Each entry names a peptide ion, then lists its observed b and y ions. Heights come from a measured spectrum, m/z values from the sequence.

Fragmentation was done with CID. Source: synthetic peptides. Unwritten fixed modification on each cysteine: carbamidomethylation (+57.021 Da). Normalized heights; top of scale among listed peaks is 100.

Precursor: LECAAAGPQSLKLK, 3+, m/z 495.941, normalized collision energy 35
moz:147.1128, rel:1, assignment:y1 | moz:243.1339, rel:10, assignment:b2
moz:260.1969, rel:1, assignment:y2 | moz:294.7076, rel:1, assignment:y5^2
moz:388.2918, rel:1, assignment:y3 | moz:403.1646, rel:4, assignment:b3
moz:407.2633, rel:3, assignment:y7^2 | moz:435.7740, rel:3, assignment:y8^2
moz:471.2926, rel:4, assignment:y9^2 | moz:474.2017, rel:1, assignment:b4
moz:501.3759, rel:1, assignment:y4 | moz:506.8111, rel:5, assignment:y10^2
moz:542.3297, rel:9, assignment:y11^2 | moz:545.2388, rel:1, assignment:b5
moz:588.4079, rel:1, assignment:y5 | moz:613.8135, rel:2, assignment:b12^2
moz:616.2759, rel:1, assignment:b6 | moz:622.3450, rel:100, assignment:y12^2
moz:670.3556, rel:1, assignment:b13^2 | moz:673.2974, rel:1, assignment:b7
moz:686.8663, rel:16, assignment:y13^2 | moz:716.4665, rel:1, assignment:y6
moz:770.3502, rel:1, assignment:b8 | moz:813.5193, rel:1, assignment:y7
moz:870.5407, rel:1, assignment:y8 | moz:898.4088, rel:1, assignment:b9
moz:941.5778, rel:1, assignment:y9 | moz:985.4407, rel:1, assignment:b10
moz:1012.6149, rel:1, assignment:y10 | moz:1083.6521, rel:1, assignment:y11
moz:1098.5248, rel:1, assignment:b11 | moz:1226.6198, rel:1, assignment:b12

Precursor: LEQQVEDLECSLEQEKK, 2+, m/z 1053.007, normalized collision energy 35
moz:371.1925, rel:10, assignment:b3 | moz:404.2504, rel:6, assignment:y3
moz:499.2511, rel:21, assignment:b4 | moz:511.2528, rel:2, assignment:y8^2
moz:532.3090, rel:24, assignment:y4 | moz:598.3195, rel:29, assignment:b5
moz:632.3161, rel:4, assignment:y10^2 | moz:661.3515, rel:25, assignment:y5
moz:689.8296, rel:1, assignment:y11^2 | moz:727.3621, rel:18, assignment:b6
moz:754.3509, rel:1, assignment:y12^2 | moz:774.4356, rel:17, assignment:y6
moz:803.8851, rel:2, assignment:y13^2 | moz:842.3890, rel:27, assignment:b7
moz:861.4677, rel:41, assignment:y7 | moz:867.9144, rel:13, assignment:y14^2
moz:931.9437, rel:56, assignment:y15^2 | moz:955.4731, rel:24, assignment:b8
moz:996.4650, rel:19, assignment:y16^2 | moz:1021.4983, rel:79, assignment:y8
moz:1084.5157, rel:13, assignment:b9 | moz:1150.5409, rel:65, assignment:y9
moz:1244.5464, rel:8, assignment:b10 | moz:1263.6249, rel:100, assignment:y10
moz:1331.5784, rel:4, assignment:b11 | moz:1378.6519, rel:96, assignment:y11
moz:1444.6625, rel:6, assignment:b12 | moz:1507.6945, rel:84, assignment:y12
moz:1573.7051, rel:10, assignment:b13 | moz:1606.7629, rel:30, assignment:y13
moz:1701.7635, rel:6, assignment:b14 | moz:1734.8214, rel:5, assignment:y14
moz:1830.8062, rel:10, assignment:b15

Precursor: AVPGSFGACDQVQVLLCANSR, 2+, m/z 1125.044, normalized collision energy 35
moz:325.1870, rel:1, assignment:b4 | moz:376.1939, rel:1, assignment:y3
moz:412.2191, rel:1, assignment:b5 | moz:447.2310, rel:1, assignment:y4
moz:559.2875, rel:1, assignment:b6 | moz:580.3162, rel:1, assignment:y10^2
moz:607.2617, rel:7, assignment:y5 | moz:616.3090, rel:1, assignment:b7
moz:644.3455, rel:1, assignment:y11^2 | moz:687.3461, rel:6, assignment:b8
moz:701.8590, rel:1, assignment:y12^2 | moz:720.3458, rel:5, assignment:y6
moz:781.8743, rel:1, assignment:y13^2 | moz:817.3929, rel:1, assignment:y14^2
moz:833.4298, rel:7, assignment:y7 | moz:845.9036, rel:1, assignment:y15^2
moz:847.3767, rel:2, assignment:b9 | moz:919.4378, rel:2, assignment:y16^2
moz:932.4982, rel:3, assignment:y8 | moz:962.4036, rel:1, assignment:b10
moz:991.4645, rel:1, assignment:y18^2 | moz:1039.9910, rel:100, assignment:y19^2
moz:1060.5568, rel:16, assignment:y9 | moz:1089.5251, rel:3, assignment:y20^2
moz:1090.4623, rel:2, assignment:b11 | moz:1159.6252, rel:2, assignment:y10
moz:1189.5306, rel:2, assignment:b12 | moz:1287.6838, rel:5, assignment:y11
moz:1317.5892, rel:1, assignment:b13 | moz:1402.7107, rel:1, assignment:y12
moz:1416.6576, rel:8, assignment:b14 | moz:1529.7417, rel:3, assignment:b15
moz:1562.7413, rel:2, assignment:y13 | moz:1633.7784, rel:2, assignment:y14
moz:1642.8258, rel:4, assignment:b16 | moz:1690.7999, rel:2, assignment:y15
moz:1802.8564, rel:2, assignment:b17 | moz:1837.8684, rel:1, assignment:y16
moz:1873.8936, rel:2, assignment:b18 | moz:1987.9364, rel:1, assignment:b19

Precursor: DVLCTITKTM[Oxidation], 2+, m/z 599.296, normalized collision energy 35
moz:215.1026, rel:13, assignment:b2 | moz:267.1009, rel:34, assignment:y2
moz:305.1674, rel:1, assignment:y5^2 | moz:328.1867, rel:24, assignment:b3
moz:355.6913, rel:2, assignment:y6^2 | moz:395.1959, rel:53, assignment:y3
moz:435.7066, rel:21, assignment:y7^2 | moz:466.2495, rel:5, assignment:b8^2
moz:488.2173, rel:26, assignment:b4 | moz:492.2487, rel:100, assignment:y8^2
moz:496.2436, rel:96, assignment:y4 | moz:516.7733, rel:13, assignment:b9^2
moz:589.2650, rel:12, assignment:b5 | moz:609.3276, rel:41, assignment:y5
moz:702.3491, rel:46, assignment:b6 | moz:710.3753, rel:73, assignment:y6
moz:803.3968, rel:43, assignment:b7 | moz:870.4059, rel:61, assignment:y7
moz:931.4918, rel:36, assignment:b8 | moz:983.4900, rel:13, assignment:y8
moz:1032.5394, rel:55, assignment:b9 | moz:1082.5585, rel:1, assignment:y9

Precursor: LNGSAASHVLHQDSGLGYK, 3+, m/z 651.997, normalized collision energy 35
moz:184.1024, rel:1, assignment:y3^2 | moz:228.1343, rel:5, assignment:b2
moz:285.1557, rel:3, assignment:b3 | moz:310.1761, rel:3, assignment:y2
moz:367.1976, rel:3, assignment:y3 | moz:369.6801, rel:1, assignment:b8^2
moz:370.1847, rel:1, assignment:y7^2 | moz:372.1878, rel:2, assignment:b4
moz:419.2143, rel:20, assignment:b9^2 | moz:434.2140, rel:1, assignment:y8^2
moz:443.2249, rel:2, assignment:b5 | moz:475.7563, rel:1, assignment:b10^2
moz:480.2816, rel:2, assignment:y4 | moz:502.7434, rel:9, assignment:y9^2
moz:514.2620, rel:3, assignment:b6 | moz:537.3031, rel:9, assignment:y5
moz:544.2858, rel:7, assignment:b11^2 | moz:559.2855, rel:8, assignment:y10^2
moz:601.2940, rel:4, assignment:b7 | moz:608.3151, rel:18, assignment:b12^2
moz:608.8196, rel:18, assignment:y11^2 | moz:624.3351, rel:15, assignment:y6
moz:665.8286, rel:1, assignment:b13^2 | moz:677.3491, rel:10, assignment:y12^2
moz:709.3445, rel:4, assignment:b14^2 | moz:720.8651, rel:29, assignment:y13^2
moz:737.8553, rel:1, assignment:b15^2 | moz:738.3529, rel:3, assignment:b8
moz:739.3621, rel:6, assignment:y7 | moz:756.3837, rel:39, assignment:y14^2
moz:791.9023, rel:46, assignment:y15^2 | moz:794.3973, rel:2, assignment:b16^2
moz:835.4183, rel:24, assignment:y16^2 | moz:837.4213, rel:4, assignment:b9
moz:863.9290, rel:100, assignment:y17^2 | moz:867.4207, rel:11, assignment:y8
moz:904.4398, rel:10, assignment:b18^2 | moz:920.9504, rel:25, assignment:y18^2
moz:950.5054, rel:2, assignment:b10 | moz:1004.4796, rel:4, assignment:y9
moz:1087.5643, rel:1, assignment:b11 | moz:1117.5636, rel:2, assignment:y10
moz:1215.6229, rel:1, assignment:b12 | moz:1216.6321, rel:1, assignment:y11

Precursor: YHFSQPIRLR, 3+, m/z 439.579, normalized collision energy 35
moz:175.1190, rel:1, assignment:y1 | moz:222.6557, rel:1, assignment:y3^2
moz:224.6026, rel:1, assignment:b3^2 | moz:279.1977, rel:1, assignment:y4^2
moz:288.2030, rel:1, assignment:y2 | moz:301.1295, rel:22, assignment:b2
moz:327.7241, rel:2, assignment:y5^2 | moz:380.6743, rel:1, assignment:b6^2
moz:391.7534, rel:1, assignment:y6^2 | moz:435.2694, rel:1, assignment:y7^2
moz:444.3041, rel:1, assignment:y3 | moz:448.1979, rel:2, assignment:b3
moz:508.8036, rel:100, assignment:y8^2 | moz:515.2668, rel:1, assignment:b8^2
moz:535.2300, rel:1, assignment:b4 | moz:557.3882, rel:1, assignment:y4
moz:571.8089, rel:1, assignment:b9^2 | moz:577.3331, rel:4, assignment:y9^2
moz:654.4410, rel:1, assignment:y5 | moz:663.2885, rel:1, assignment:b5
moz:760.3413, rel:1, assignment:b6 | moz:782.4995, rel:1, assignment:y6
moz:869.5316, rel:1, assignment:y7 | moz:873.4254, rel:1, assignment:b7

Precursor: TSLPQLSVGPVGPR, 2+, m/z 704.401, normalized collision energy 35
moz:272.1717, rel:1, assignment:y2 | moz:302.1711, rel:1, assignment:b3
moz:329.1932, rel:4, assignment:y3 | moz:341.2057, rel:1, assignment:y7^2
moz:399.2238, rel:1, assignment:b4 | moz:428.2616, rel:1, assignment:y4
moz:505.2931, rel:1, assignment:y10^2 | moz:525.3143, rel:17, assignment:y5
moz:527.2824, rel:1, assignment:b5 | moz:553.8195, rel:100, assignment:y11^2
moz:582.3358, rel:31, assignment:y6 | moz:610.3615, rel:18, assignment:y12^2
moz:640.3665, rel:8, assignment:b6 | moz:653.8775, rel:1, assignment:y13^2
moz:681.4042, rel:8, assignment:y7 | moz:727.3985, rel:2, assignment:b7
moz:768.4363, rel:18, assignment:y8 | moz:826.4669, rel:9, assignment:b8
moz:881.5203, rel:6, assignment:y9 | moz:883.4883, rel:7, assignment:b9
moz:980.5411, rel:1, assignment:b10 | moz:1009.5789, rel:2, assignment:y10
moz:1079.6095, rel:4, assignment:b11 | moz:1106.6317, rel:12, assignment:y11
moz:1136.6310, rel:1, assignment:b12 | moz:1219.7157, rel:1, assignment:y12
moz:1233.6837, rel:1, assignment:b13

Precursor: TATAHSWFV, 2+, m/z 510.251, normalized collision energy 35
moz:173.0921, rel:9, assignment:b2 | moz:265.1547, rel:43, assignment:y2
moz:274.1397, rel:4, assignment:b3 | moz:338.1661, rel:1, assignment:y5^2
moz:345.1768, rel:1, assignment:b4 | moz:378.1772, rel:3, assignment:b7^2
moz:424.2085, rel:7, assignment:y7^2 | moz:451.2340, rel:100, assignment:y3
moz:451.7114, rel:100, assignment:b8^2 | moz:482.2358, rel:20, assignment:b5
moz:538.2660, rel:3, assignment:y4 | moz:569.2678, rel:4, assignment:b6
moz:675.3250, rel:2, assignment:y5 | moz:746.3621, rel:7, assignment:y6
moz:755.3471, rel:54, assignment:b7 | moz:847.4097, rel:35, assignment:y7
moz:902.4155, rel:78, assignment:b8 | moz:918.4468, rel:1, assignment:y8

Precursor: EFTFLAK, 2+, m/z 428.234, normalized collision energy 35
moz:147.1128, rel:11, assignment:y1 | moz:218.1499, rel:78, assignment:y2
moz:277.1183, rel:2, assignment:b2 | moz:290.1787, rel:7, assignment:y5^2
moz:331.2340, rel:100, assignment:y3 | moz:378.1660, rel:1, assignment:b3
moz:478.3024, rel:54, assignment:y4 | moz:579.3501, rel:29, assignment:y5
moz:638.3184, rel:1, assignment:b5 | moz:709.3555, rel:1, assignment:b6
moz:726.4185, rel:1, assignment:y6